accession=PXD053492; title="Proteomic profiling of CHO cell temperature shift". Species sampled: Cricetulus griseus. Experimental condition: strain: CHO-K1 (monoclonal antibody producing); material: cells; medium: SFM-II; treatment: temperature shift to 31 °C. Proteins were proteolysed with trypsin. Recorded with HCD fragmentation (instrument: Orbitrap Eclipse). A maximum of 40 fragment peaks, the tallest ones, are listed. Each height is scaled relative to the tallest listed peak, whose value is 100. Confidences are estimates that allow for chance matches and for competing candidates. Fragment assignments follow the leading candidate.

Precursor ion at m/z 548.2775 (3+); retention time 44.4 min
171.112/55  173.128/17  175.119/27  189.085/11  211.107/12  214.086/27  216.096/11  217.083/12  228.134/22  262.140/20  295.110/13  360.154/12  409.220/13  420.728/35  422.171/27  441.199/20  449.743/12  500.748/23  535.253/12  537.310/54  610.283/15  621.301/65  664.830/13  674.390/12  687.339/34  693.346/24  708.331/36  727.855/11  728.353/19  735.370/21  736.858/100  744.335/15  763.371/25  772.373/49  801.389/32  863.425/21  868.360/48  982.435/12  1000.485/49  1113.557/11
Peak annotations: b2 (171.112) | internal SQ (216.096) | y2 (262.140) | y3 (422.171) | y8²⁺ (500.748) | y4 (535.253) | y11²⁺ (664.830) | y12²⁺ (693.346) | y13-H2O²⁺ (727.855) | y13-NH3²⁺ (728.353) | y6 (735.370) | y13²⁺ (736.858) | b8-NH3 (763.371) | y14²⁺ (772.373) | y7 (863.425) | y8 (1000.485) | y9 (1113.557)
Assignment: VASGSQIHQSLLC(cam)DK (0.99)
Explained intensity: 47%
Bonds covered: 11 of 14
Precursor neutral mass: 1641.811 Da
Residues whose order the peaks leave open: S5-Q6, S10-L11, D14-K15
Probably mixed in: LNC(cam)SPDSFR/2 at m/z 548.24, with y1 (175.119) | b2 (228.134) | y3 (409.220) | y5 (621.301) | y6 (708.331) | y7 (868.360)